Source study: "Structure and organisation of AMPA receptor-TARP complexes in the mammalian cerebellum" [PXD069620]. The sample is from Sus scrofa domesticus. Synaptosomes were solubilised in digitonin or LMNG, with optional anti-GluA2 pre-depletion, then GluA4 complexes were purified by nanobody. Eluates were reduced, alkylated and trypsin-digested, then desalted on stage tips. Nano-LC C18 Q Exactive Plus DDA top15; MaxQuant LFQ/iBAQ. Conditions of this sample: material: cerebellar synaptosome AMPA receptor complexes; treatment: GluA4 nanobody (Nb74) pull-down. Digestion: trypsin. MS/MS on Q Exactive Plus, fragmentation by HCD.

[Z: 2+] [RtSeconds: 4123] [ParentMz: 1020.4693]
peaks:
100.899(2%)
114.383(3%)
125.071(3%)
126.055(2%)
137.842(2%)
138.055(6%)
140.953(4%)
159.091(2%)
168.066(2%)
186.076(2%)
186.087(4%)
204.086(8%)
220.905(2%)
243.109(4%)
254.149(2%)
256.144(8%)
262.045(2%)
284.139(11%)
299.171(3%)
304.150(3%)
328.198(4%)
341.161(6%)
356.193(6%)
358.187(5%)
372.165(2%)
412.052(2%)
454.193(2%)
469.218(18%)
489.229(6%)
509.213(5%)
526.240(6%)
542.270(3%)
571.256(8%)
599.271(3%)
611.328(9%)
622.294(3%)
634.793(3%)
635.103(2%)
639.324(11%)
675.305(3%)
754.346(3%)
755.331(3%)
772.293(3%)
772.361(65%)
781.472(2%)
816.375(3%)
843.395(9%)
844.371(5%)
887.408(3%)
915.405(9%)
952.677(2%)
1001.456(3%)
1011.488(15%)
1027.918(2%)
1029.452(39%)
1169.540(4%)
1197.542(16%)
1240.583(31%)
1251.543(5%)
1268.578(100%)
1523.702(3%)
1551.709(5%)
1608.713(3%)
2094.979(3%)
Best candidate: RGNAGDC(+57.02)LANPAAPWGQGID [secure]
Elemental formula: C85H130N28O29S; Intensity explained: 81%; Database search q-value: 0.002; Neutral mass: 2038.924 Da; Order not fixed by the main ion series: R1-D6, C7-L8, P11-A12, G16-Q17, G18-D20
What each peak is: 1268.578 = b13+, 772.361 = y7+, 1029.452 = b10+, 1240.583 = a13+, 469.218 = PWGQ internal, 1197.542 = b12+, 1011.488 = y10+, 639.324 = PWGQGI internal, 284.139 = PW internal, 843.395 = y8+, 915.405 = b9+, 571.256 = b6+, 256.144 = PW-CO internal, 356.193 = GQGI internal, 341.161 = PWG internal, 526.240 = PWGQG internal, 489.229 = y5+, 1251.543 = b13-NH3+, 844.371 = b8+, 1551.709 = b15+, 243.109 = GNA internal, 1169.540 = a12+, 186.087 = NA internal, 1001.456 = a10+, 755.331 = y7-NH3+, 599.271 = b12++, 304.150 = y3+, 887.408 = a9+, 634.793 = b13++, 816.375 = a8+, 299.171 = LAN internal, 754.346 = y7-H2O+, 675.305 = y6+, 159.091 = Imm-W, 372.165 = WGQ internal